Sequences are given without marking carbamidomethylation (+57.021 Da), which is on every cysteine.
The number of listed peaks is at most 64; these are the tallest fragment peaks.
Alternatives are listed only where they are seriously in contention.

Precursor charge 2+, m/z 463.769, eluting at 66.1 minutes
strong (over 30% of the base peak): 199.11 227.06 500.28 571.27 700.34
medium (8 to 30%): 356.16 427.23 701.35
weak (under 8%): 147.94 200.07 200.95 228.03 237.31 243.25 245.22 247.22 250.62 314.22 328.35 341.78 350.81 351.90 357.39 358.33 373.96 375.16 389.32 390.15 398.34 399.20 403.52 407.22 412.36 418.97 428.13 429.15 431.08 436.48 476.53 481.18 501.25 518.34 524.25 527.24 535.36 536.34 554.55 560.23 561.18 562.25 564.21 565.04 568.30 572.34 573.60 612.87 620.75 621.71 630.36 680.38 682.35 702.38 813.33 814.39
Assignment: LLEAPRVE
Estimated probability: 99%
Modifications: none | Explained intensity: 80% | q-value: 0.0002 | Protein's organism: Schizosaccharomyces pombe
Fragment matches:
- y4, 500.28
- y4^2, 250.62
- y5, 571.27
- y6, 700.34
- y7, 813.33
- y7^2, 407.22
- b2, 227.06
- b3, 356.16
- b4, 427.23
- y6-18, 682.35
- a2, 199.11
- a4, 399.20
- b4+i, 428.13
- y4+i, 501.25
- y5+i, 572.34
- y6+i, 701.35
- y7+i, 814.39

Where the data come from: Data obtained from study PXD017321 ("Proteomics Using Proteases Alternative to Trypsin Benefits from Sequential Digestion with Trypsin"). Species sampled: Schizosaccharomyces pombe OY26. Conditions of this sample: strain: oy26; material: whole cell lysate; extract: in-gel digest with GluC. Protein digestion was performed with Glu-C. Recorded with CID fragmentation (instrument: LTQ Orbitrap Elite). Fragment m/z values are accurate only to about 0.5.